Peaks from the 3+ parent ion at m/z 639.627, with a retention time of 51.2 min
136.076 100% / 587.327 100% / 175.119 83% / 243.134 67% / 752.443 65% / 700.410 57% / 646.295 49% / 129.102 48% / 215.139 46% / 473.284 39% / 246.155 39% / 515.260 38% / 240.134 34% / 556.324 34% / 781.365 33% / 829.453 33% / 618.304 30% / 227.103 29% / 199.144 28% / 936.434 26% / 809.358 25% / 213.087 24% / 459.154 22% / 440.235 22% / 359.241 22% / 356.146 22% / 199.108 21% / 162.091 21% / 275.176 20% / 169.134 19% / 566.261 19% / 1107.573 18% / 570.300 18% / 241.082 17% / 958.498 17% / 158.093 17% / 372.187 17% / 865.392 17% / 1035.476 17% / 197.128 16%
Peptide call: EKNPDMDEEELNNIAR (confidence 99%)
Mods: none | Calculated mass: 1915.8582 Da | Bonds covered: 9 of 15 | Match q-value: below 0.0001 | From protein: Arginine--tRNA ligase (argS, B4ETN5) | Position in protein: 407-422 | Organism: Proteus mirabilis | Measured neutral mass: 1915.859 Da
Ions assigned: y1-17 at 158.093, y1 at 175.119, b2-18 at 240.134, y2 at 246.155, y3 at 359.241, b3 at 372.187, int. PDMD at 459.154, y4 at 473.284, b5-18 at 566.261, y5-17 at 570.300, y5 at 587.327, y6 at 700.410, y7 at 829.453, y8 at 958.498
Looks chimeric with: RETQMYPEEPVNVAPR (3+, m/z 639.31): b4 at 515.260, y5 at 556.324, b5 at 646.295, y7 at 752.443, b6 at 809.358

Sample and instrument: Organisms in this study: Candida albicans and Proteus mirabilis HI4320. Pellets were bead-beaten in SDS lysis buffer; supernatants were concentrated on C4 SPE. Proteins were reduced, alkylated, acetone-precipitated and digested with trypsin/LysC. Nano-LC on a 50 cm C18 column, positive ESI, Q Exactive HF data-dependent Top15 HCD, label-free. The sample: strain: HI4320; medium: KBM cell culture medium; treatment: none (unconditioned medium); time: 5 h. Peptides were generated by digestion with trypsin. Mass spectrometer used: Q Exactive HF.